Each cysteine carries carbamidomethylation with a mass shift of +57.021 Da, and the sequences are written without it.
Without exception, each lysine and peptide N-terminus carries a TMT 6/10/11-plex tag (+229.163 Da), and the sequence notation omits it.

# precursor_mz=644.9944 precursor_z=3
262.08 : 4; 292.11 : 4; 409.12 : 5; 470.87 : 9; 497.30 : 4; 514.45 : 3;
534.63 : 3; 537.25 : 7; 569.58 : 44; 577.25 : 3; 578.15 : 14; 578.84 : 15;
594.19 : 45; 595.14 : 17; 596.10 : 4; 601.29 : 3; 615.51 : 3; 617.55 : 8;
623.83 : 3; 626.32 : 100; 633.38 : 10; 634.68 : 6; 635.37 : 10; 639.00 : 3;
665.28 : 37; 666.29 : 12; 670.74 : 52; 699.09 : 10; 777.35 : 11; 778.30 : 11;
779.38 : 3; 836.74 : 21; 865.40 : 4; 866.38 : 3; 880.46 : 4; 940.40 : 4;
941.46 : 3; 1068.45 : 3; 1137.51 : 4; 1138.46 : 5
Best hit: VYDGIYQSLAGQM(+15.99)SR, 0.99
PTMs: oxidation on M13; Molecular formula: C81[13C]4H134N21[15N]O27S; Theoretical neutral mass: 1931.9614 Da; Intensity explained: 89%; Source protein: tRNA threonylcarbamoyladenosine dehydratase 2 (TCD2, P36101); Location: 333-347; Precursor neutral mass: 1931.961 Da
Annotation:
mz,ion
262.08,y2
409.12,y3
470.87,b6^2
497.30,y9^2
534.63,b7^2
537.25,y4
569.58,b8-H2O^2 or y10-H2O^2
577.25,y5-NH3
578.15,b8^2
578.84,y10^2
594.19,y5
595.14,y5 iso1
626.32,y11-H2O^2 or b9-H2O^2
635.37,y11^2
639.00,prec-H2O^3
665.28,y6
666.29,y6 iso1
670.74,b10^2
699.09,b11^2
777.35,b5
778.30,y7
779.38,y7 iso1
836.74,b13^2
865.40,y8
940.40,b6
1068.45,b7
1137.51,b8-H2O

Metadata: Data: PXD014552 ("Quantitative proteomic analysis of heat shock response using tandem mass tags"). The specimen is from Saccharomyces cerevisiae. Experimental condition: run type: fraction series; method: TMT 2-plex, multinotch SPS-MS3, Orbitrap Fusion; fraction: super-fraction 10. MS2 resolution: low (0.5 m/z tolerance).